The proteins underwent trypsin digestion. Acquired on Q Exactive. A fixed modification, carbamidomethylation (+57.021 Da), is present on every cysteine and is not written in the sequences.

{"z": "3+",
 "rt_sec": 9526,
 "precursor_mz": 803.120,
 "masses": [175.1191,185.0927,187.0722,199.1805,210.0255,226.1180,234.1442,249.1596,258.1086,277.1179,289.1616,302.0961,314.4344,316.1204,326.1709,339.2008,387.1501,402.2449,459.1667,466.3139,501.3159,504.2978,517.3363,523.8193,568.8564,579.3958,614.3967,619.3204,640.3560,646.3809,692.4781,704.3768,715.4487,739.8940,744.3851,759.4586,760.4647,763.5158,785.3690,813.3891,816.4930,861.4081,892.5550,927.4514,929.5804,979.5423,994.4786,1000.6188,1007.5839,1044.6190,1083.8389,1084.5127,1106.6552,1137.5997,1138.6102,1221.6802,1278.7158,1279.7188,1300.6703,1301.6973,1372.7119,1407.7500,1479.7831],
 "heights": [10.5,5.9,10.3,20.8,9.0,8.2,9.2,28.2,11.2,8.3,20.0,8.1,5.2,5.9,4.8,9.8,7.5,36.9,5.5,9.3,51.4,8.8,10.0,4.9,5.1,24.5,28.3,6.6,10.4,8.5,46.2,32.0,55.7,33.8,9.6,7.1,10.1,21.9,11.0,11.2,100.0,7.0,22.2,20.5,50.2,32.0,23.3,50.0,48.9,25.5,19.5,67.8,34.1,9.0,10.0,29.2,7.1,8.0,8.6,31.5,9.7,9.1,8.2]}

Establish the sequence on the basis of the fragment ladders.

The precursor has m/z 803.120 and charge 3+, which gives a neutral mass of 2406.338 Da.

y ladder (C-terminus first), start = water + proton (19.018):
y1 175.1191: +156.1013 = R
y2 289.1616: +114.0425 = N
y3 402.2449: +113.0833 = L/I
y4 501.3159: +99.0710 = V
y5 614.3967: +113.0808 = L/I
y6 715.4487: +101.0520 = T
y7 816.4930: +101.0443 = T
y8 929.5804: +113.0874 = L/I
y9 1000.6188: +71.0384 = A
y 1301.6973: +301.0785 = residues left unassigned
Final y -> MH+: 1105.65 = residues left unassigned

b series, read from the N-terminus, beginning at a proton (1.007):
b 466.3139: +465.3066 = residues left unassigned
b 579.3958: +113.0819 = L/I
b 692.4781: +113.0823 = L/I
b 763.5158: +71.0377 = A
b 892.5550: +129.0392 = E
b 1007.5839: +115.0289 = D
b 1106.6552: +99.0713 = V
b 1221.6802: +115.0250 = D
b 1278.7158: +57.0356 = G
b 1407.7500: +129.0342 = E

Reading, N- to C-terminus: [465.3066 Da]LLAEDVDGEALTTLVLNR (unresolved stretches are given as masses). Mass does not tell L from I, so L stands for either.

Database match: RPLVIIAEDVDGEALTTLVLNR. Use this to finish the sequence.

RPLV weighs 465.306, for the gap of 465.3066.
Its calculated mass is 2406.348 Da, and the precursor gives 2406.338.

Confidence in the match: near certain, 99%
Fragment annotation: {"y1 +R": 175.1191, "y2 +N": 289.1616, "y3 +L": 402.2449, "y4 +V": 501.3159, "y5 +L": 614.3967, "y6 +T": 715.4487, "y7 +T": 816.4930, "y8 +L": 929.5804, "y9 +A": 1000.6188, "y12 +DGE": 1301.6973, "b4": 466.3139, "b5 +I": 579.3958, "b6 +I": 692.4781, "b7 +A": 763.5158, "b8 +E": 892.5550, "b9 +D": 1007.5839, "b9^2": 504.2978, "b10 +V": 1106.6552, "b11 +D": 1221.6802, "b12 +G": 1278.7158, "b13 +E": 1407.7500, "b13^2": 704.3768, "b14^2 +A": 739.8940, "internal-GE": 187.0722, "internal-GEA": 258.1086, "internal-DGE": 302.0961, "internal-DVDG": 387.1501, "b12 13C": 1279.7188}